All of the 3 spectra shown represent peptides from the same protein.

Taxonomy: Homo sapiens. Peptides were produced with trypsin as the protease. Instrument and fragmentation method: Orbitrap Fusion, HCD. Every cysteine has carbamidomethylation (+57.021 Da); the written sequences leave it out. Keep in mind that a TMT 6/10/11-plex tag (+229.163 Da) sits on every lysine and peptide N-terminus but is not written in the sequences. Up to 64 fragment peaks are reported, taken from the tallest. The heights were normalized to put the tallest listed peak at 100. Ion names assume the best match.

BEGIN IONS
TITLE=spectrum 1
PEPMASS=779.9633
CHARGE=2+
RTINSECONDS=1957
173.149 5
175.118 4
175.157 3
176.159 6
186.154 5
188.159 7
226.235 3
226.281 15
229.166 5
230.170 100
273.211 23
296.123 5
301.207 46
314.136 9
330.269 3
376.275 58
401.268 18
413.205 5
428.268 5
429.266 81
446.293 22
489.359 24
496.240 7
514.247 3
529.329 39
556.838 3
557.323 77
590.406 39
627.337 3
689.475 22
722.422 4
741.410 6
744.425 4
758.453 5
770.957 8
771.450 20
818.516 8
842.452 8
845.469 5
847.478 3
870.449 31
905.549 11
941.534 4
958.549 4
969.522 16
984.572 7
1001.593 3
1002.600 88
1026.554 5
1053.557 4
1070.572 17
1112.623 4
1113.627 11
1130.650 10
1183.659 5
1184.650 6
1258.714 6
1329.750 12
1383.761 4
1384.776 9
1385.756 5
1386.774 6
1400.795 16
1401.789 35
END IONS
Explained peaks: 376.28 is y1 +K | 489.36 is y2 +L | 590.41 is y3 +T | 689.48 is y4 +V | 818.52 is y5 +E | 905.55 is y6 +S | 1002.60 is y7 +P | 1130.65 is y8 +Q | 1258.71 is y9 +Q | 301.21 is b1 +A | 429.27 is b2 +Q | 557.32 is b3 +Q | 741.41 is b5 +PS | 870.45 is b6 +E | 969.52 is b7 +V | 1070.57 is b8 +T | 1183.66 is b9 +L | 1113.63 is y8-17 | 273.21 is a1 | 401.27 is a2 | 529.33 is a3 | 842.45 is a6 | 770.96 is precursor-18(2+) | 771.45 is precursor-17(2+) | 296.12 is internal PSE-18 | 314.14 is internal PSE | 413.21 is internal PSEV | 514.25 is internal PSEVT | 627.34 is internal PSEVTL | 230.17 is whole tag
Best hit: AQQPSEVTLK
Conf.: near certain

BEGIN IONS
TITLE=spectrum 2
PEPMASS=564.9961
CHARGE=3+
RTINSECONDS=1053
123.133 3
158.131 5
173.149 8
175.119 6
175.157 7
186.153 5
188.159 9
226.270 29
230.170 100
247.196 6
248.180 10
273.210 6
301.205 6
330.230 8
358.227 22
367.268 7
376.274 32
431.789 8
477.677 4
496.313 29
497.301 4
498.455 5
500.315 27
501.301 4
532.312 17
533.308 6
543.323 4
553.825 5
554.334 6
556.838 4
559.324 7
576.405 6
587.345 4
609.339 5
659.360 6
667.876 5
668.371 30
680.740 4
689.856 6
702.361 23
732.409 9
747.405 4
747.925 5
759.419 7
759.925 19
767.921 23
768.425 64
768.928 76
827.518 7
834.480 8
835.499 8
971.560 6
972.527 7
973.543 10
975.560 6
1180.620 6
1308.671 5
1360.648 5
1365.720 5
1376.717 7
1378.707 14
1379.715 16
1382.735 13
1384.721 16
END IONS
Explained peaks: 376.27 is y1 +K | 367.27 is y2(2+) +K | 431.79 is y3(2+) +E | 496.31 is y4(2+) +E | 553.83 is y5(2+) +D | 668.37 is y7(2+) +TQ | 358.23 is b1 +Q | 587.35 is b3 +TQ | 702.36 is b4 +D | 659.36 is b7(2+) +EEK | 609.34 is y6-17(2+) | 330.23 is a1 | 559.32 is precursor-17(3+) | 230.17 is whole tag
Best hit: QTQDEEKK
Conf.: near certain

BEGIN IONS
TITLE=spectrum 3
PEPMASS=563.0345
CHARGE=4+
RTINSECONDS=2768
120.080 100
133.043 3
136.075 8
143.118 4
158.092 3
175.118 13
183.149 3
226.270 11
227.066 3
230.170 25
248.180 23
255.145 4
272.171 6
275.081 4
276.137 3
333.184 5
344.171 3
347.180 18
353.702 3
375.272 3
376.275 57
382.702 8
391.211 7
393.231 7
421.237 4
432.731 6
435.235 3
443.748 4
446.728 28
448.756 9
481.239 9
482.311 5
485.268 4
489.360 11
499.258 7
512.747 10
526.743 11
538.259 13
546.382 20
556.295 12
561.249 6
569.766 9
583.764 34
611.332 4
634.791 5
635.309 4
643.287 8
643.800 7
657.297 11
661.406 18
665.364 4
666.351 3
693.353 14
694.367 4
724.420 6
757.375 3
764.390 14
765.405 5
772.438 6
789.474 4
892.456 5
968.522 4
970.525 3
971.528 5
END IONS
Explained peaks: 376.28 is y1 +K | 489.36 is y2 +L | 546.38 is y3 +G | 661.41 is y4 +D | 393.23 is b1 +Y | 556.30 is b2 +Y | 693.35 is b3 +H | 347.18 is b3(2+) | 764.39 is b4 +A | 382.70 is b4(2+) | 892.46 is b5 +Q | 446.73 is b5(2+) | 526.74 is b6(2+) +C | 583.76 is b7(2+) +N | 657.30 is b8(2+) +F | 772.44 is y5-17 | 665.36 is a3 | 275.08 is internal CN | 120.08 is Imm-F | 133.04 is Imm-C(cam) | 136.08 is Imm-Y | 230.17 is whole tag
Best hit: YYHAQCNFFQDGLK
Conf.: near certain

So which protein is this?
Arf-GAP with SH3 domain, ANK repeat and PH domain-containing protein 1 (ASAP1, Q9ULH1).

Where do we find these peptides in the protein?
YYHAQCNFFQDGLK (243-256), QTQDEEKK (277-284), AQQPSEVTLK (1011-1020).

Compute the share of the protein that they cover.
32 of 1129 residues, which is 3%.